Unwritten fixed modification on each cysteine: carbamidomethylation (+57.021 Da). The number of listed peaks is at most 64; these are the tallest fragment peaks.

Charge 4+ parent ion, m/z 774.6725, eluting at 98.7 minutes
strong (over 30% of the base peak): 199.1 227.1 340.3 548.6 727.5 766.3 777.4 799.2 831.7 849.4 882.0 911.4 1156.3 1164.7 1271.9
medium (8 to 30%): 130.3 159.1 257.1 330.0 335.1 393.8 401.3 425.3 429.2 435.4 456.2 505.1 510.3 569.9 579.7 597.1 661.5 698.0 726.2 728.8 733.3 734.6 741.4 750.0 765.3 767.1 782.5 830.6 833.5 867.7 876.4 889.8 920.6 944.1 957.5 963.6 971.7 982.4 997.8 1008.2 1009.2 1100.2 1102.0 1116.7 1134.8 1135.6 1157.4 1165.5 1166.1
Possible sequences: {"LLLLTDVPGVLDKDKNLIQELSVEDCR": "90%"}
Molecular formula: C135H231N35O45S
Calculated monoisotopic mass: 3094.6584 Da
Error: +0.8 ppm
Cleavages seen: 9 of 26
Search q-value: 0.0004
Taxon: Methylorubrum extorquens
Observed mass: 3094.661 Da
Order not fixed by the main ion series: D6-V7, P8-L11, D12-I18, Q19-L21, S22-D25, C26-R27
Fragment ions: 199.1 = a2, 227.1 = b2, 335.1 = y2, 340.3 = b3, 425.3 = a4, 765.3 = y6, 882.0 = y23^3, 957.5 = y25^3, 1134.8 = b11, 1135.6 = y9, 1164.7 = y20^2, 1166.1 = b21^2, 1271.9 = y22^2

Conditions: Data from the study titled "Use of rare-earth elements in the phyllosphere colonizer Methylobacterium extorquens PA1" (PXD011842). The sample derives from Methylorubrum extorquens PA1. Digestion of the proteins employed trypsin. These are HCD spectra acquired on Orbitrap Fusion. Low-resolution MS/MS; allow 0.5 m/z on fragment masses.